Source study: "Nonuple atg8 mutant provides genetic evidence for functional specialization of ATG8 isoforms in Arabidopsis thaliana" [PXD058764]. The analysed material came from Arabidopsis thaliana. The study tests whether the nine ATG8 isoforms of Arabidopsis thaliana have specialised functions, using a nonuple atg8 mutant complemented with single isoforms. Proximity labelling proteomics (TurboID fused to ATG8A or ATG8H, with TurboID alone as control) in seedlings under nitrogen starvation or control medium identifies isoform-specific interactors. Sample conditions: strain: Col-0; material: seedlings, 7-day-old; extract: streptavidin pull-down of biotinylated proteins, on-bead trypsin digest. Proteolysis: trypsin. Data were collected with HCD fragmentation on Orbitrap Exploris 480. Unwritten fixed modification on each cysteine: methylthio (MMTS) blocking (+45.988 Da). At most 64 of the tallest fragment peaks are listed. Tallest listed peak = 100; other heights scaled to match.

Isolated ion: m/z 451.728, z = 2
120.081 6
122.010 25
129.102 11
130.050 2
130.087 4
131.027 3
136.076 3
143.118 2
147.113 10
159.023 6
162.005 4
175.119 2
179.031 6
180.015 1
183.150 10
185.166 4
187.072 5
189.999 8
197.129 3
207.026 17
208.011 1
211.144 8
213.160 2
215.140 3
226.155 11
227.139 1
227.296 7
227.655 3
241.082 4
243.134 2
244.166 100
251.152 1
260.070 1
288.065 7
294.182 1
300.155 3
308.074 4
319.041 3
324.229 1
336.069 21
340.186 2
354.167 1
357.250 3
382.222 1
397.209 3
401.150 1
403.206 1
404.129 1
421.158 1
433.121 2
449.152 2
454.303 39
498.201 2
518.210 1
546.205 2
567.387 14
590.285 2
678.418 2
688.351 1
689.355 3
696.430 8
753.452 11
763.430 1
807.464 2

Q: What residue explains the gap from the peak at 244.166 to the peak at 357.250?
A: Subtraction gives 113.084, which matches the residue mass of leucine or isoleucine (L/I) (113.084).

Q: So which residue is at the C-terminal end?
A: The residue is lysine (K).

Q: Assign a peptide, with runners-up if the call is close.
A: CGEIPIPK (99%)

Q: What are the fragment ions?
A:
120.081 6 n/a
122.010 25 a1
129.102 11 y1-H2O
130.050 2 n/a
130.087 4 y1-NH3
131.027 3 n/a
136.076 3 n/a
143.118 2 n/a
147.113 10 y1
159.023 6 n/a
162.005 4 n/a
175.119 2 n/a
179.031 6 a2
180.015 1 n/a
183.150 10 int. IP-CO
185.166 4 n/a
187.072 5 int. GE
189.999 8 n/a
197.129 3 n/a
207.026 17 b2
208.011 1 n/a
211.144 8 int. IP
213.160 2 n/a
215.140 3 int. EI-CO
226.155 11 y2-H2O
227.139 1 y2-NH3
227.296 7 n/a
227.655 3 y4++
241.082 4 n/a
243.134 2 int. EI
244.166 100 y2
251.152 1 n/a
260.070 1 n/a
288.065 7 n/a
294.182 1 n/a
300.155 3 int. GEI
308.074 4 a3
319.041 3 n/a
324.229 1 int. IPI
336.069 21 b3
340.186 2 int. EIP
354.167 1 n/a
357.250 3 y3
382.222 1 n/a
397.209 3 int. GEIP
401.150 1 n/a
403.206 1 n/a
404.129 1 n/a
421.158 1 a4
433.121 2 n/a
449.152 2 b4
454.303 39 y4
498.201 2 n/a
518.210 1 a5
546.205 2 b5
567.387 14 y5
590.285 2 n/a
678.418 2 y6-H2O
688.351 1 n/a
689.355 3 n/a
696.430 8 y6
753.452 11 y7
763.430 1 n/a
807.464 2 n/a

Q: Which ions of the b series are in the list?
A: b2, b3, b4 and b5.

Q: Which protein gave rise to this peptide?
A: (thale cress) hypothetical protein (AT9943_LOCUS9383, A0A7G2EKA0), residues 183 to 190; number of other genes with the same peptide: 2.